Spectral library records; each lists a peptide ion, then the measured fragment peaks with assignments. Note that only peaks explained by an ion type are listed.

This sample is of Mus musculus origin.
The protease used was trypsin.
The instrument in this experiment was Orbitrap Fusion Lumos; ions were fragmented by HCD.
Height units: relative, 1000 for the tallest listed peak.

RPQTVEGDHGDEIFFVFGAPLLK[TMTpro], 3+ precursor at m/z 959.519
'110.071' '123' <imm(H)>
'120.081' '49' <imm(F)>
'183.149' '67' <int PL-CO>
'211.144' '44' <int PL>
'305.216' '72' <intact tag>
'387.775' '46' <y4++>
'451.321' '394' <y1>
'510.745' '73' <b9++>
'564.405' '248' <y2>
'587.769' '64' <b11-H2O++>
'596.771' '413' <b11++>
'652.287' '127' <b12-H2O++>
'661.293' '1000' <b12++>
'677.486' '63' <y3>
'711.376' '46' <b6>
'717.835' '452' <b13++>
'774.542' '568' <y4>
'791.371' '471' <b14++>
'855.898' '70' <b15-H2O++>
'864.901' '172' <b15++>
'883.429' '247' <b8>
'902.599' '84' <y6>
'1020.485' '77' <b9>
'1049.670' '119' <y7>
Probability: 99%

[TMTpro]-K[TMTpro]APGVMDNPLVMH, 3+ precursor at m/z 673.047
'104.053' '33' <imm(M)>
'110.071' '175' <imm(H)>
'156.077' '642' <y1>
'183.149' '44' <int PL-CO>
'211.144' '46' <int PL>
'230.078' '18' <int DN>
'247.075' '19' <int MD>
'269.107' '99' <y2-H2O>
'287.118' '270' <y2>
'305.215' '31' <intact tag>
'310.213' '33' <int PLV>
'325.187' '21' <int NPL>
'361.118' '30' <int MDN>
'369.262' '58' <b1++>
'386.186' '55' <y3>
'404.781' '119' <b2++>
'481.819' '74' <b4++>
'500.218' '30' <int PGVMD>
'531.353' '280' <b5++>
'596.324' '32' <y5>
'596.874' '99' <b6++>
'614.262' '26' <int PGVMDN>
'654.387' '324' <b7++>
'702.401' '24' <b8-H2O++>
'702.898' '52' <b8-NH3++>
'711.409' '1000' <b8++>
'737.518' '48' <b1>
'759.935' '165' <b9++>
'760.436' '173' <b9++ M+1>
'807.968' '28' <b10-NH3++>
'808.555' '55' <b2>
'816.478' '115' <b10++>
'816.979' '162' <b10++ M+1>
Probability: 99%

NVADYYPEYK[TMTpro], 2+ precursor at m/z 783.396
'136.076' '508' <imm(Y)>
'186.124' '670' <a2>
'187.072' '43' <int AD>
'199.108' '50' <int PE-CO>
'214.119' '497' <b2>
'227.102' '127' <int PE>
'285.156' '87' <b3>
'286.139' '75' <int VAD>
'305.215' '104' <intact tag>
'350.135' '100' <int ADY>
'383.155' '70' <b4-NH3>
'400.182' '259' <b4>
'451.320' '400' <y1>
'563.246' '72' <b5>
'614.384' '374' <y2>
'743.426' '173' <y3>
'840.479' '1000' <y4>
'1003.539' '125' <y5>
Probability: 99%